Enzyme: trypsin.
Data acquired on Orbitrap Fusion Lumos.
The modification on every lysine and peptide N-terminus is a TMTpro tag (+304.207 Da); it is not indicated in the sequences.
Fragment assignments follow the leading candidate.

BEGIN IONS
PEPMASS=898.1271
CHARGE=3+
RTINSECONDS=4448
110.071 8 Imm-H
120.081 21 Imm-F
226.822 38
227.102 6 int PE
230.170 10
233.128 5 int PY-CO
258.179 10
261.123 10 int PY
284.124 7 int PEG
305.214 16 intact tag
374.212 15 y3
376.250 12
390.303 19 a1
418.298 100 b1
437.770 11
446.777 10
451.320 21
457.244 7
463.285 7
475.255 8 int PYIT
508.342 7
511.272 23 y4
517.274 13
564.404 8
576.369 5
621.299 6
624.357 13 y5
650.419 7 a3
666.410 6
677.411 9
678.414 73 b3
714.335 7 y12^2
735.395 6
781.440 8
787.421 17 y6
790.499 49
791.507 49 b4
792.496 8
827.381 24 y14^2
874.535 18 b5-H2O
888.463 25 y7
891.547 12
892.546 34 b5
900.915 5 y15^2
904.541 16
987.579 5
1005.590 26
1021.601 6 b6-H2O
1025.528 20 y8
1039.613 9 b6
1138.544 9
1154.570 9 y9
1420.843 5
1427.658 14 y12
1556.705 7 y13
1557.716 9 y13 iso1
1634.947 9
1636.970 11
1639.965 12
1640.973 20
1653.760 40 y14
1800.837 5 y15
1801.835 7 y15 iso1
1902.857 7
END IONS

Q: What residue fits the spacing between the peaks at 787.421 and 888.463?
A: The separation is 101.042, consistent with threonine (T) at residue mass 101.048.

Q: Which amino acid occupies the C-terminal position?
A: R, arginine.

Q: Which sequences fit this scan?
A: LPYITFPEGSEEHTYLHAQR, almost certain, 99%
Further peaks fit a co-eluting peptide: ASLTNLTPELK [z=2] - y1 451.320, b2 463.285, y2 564.404, b3 576.369, b4 677.411, y4 790.499, y5 891.547, b6 904.541, b7 1005.590